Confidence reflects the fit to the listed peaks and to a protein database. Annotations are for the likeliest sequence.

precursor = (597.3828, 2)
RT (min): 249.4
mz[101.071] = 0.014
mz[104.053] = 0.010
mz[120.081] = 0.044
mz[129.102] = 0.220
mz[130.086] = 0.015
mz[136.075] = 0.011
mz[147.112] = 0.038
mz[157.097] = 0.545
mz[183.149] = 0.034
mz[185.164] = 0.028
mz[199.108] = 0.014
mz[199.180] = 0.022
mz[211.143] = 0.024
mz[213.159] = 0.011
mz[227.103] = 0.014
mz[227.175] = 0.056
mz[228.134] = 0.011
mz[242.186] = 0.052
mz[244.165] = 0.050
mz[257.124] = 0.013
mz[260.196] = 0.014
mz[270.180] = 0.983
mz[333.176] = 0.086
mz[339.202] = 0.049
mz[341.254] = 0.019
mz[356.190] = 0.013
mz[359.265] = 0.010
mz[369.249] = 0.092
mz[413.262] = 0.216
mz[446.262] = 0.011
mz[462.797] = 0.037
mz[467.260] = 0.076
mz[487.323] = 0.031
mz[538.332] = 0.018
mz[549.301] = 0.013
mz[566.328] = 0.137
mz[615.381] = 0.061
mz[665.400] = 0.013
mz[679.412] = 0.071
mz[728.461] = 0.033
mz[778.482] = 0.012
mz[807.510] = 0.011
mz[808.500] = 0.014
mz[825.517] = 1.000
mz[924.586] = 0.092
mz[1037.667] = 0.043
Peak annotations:
* 101.07 = imm. Q
* 129.10 = a1
* 130.09 = y1-NH3
* 147.11 = y1
* 157.10 = b1
* 183.15 = int. PI-CO
* 185.16 = int. LV-CO
* 211.14 = int. PI
* 213.16 = int. LV
* 228.13 = int. QV
* 242.19 = a2
* 257.12 = int. QQ
* 260.20 = y2
* 270.18 = b2
* 339.20 = int. PIQ
* 341.25 = a3
* 356.19 = int. QQV
* 359.27 = y3
* 369.25 = b3
* 413.26 = y7²⁺
* 462.80 = y8²⁺
* 467.26 = int. PIQQ
* 487.32 = y4
* 566.33 = int. PIQQV
* 615.38 = y5
* 679.41 = int. PIQQVL
* 728.46 = y6
* 825.52 = y7
* 924.59 = y8
* 1037.67 = y9
Interpretation: (carb)-ILVPIQQVLK, 99%
Mods: carbamylation on the N-terminus; Theoretical neutral mass: 1192.7543 Da; Error: -2.8 ppm; Protein's organism: Homo sapiens; Observed mass: 1192.751 Da; Stretches of unproven order: none

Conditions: Taxonomy: Homo sapiens. Recorded for this sample: material: cell line; strain: 59M. Proteins were digested with trypsin. Which fragmentation method? HCD.